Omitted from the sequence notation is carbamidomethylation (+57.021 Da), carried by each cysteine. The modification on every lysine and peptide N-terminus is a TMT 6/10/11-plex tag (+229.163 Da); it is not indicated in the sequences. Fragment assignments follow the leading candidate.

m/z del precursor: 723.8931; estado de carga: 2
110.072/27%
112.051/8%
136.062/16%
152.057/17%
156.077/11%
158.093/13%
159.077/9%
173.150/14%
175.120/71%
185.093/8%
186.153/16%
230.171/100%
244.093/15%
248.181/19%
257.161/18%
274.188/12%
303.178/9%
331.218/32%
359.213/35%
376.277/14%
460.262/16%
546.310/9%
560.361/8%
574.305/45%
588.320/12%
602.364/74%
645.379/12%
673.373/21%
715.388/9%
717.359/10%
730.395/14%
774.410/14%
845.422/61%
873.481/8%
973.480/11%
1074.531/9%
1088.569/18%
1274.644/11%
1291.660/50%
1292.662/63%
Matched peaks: 230.171 [intact tag], 602.364 [y_5], 175.120 [y_1], 845.422 [b_6], 574.305 [b_3], 359.213 [b_1], 331.218 [a_1], 673.373 [b_4], 257.161 [y_2-NH3], 1088.569 [y_10], 460.262 [b_2], 244.093 [int. N(+0.98)Q], 730.395 [b_5], 774.410 [y_7], 158.093 [y_1-NH3], 645.379 [a_4], 274.188 [y_2], 973.480 [b_7], 546.310 [a_3], 1074.531 [b_8], 873.481 [y_8]
Potential peptides:
1. ETNVGN(+0.98)QTVVR (confidence 99%)
Elemental formula: C57[13C]4H104N17[15N]O22 | Calculated monoisotopic mass: 1445.7677 Da | Explained intensity: 65% | Bond coverage: 10 of 10 | Protein: N-acetyllactosaminide beta-1,3-N-acetylglucosaminyltransferase 2 (B3GNT2, Q9Z222) | Protein positions: 168-178 | Taxon: Mus musculus | Neutral mass: 1445.772 Da

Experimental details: In terms of species, the sample is from Mus musculus. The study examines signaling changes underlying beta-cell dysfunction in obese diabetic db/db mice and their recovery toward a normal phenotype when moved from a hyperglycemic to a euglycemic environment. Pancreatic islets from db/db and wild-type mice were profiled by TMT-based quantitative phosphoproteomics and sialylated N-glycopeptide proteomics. Conditions of this sample: strain: C57BL/6J; material: pancreatic islets.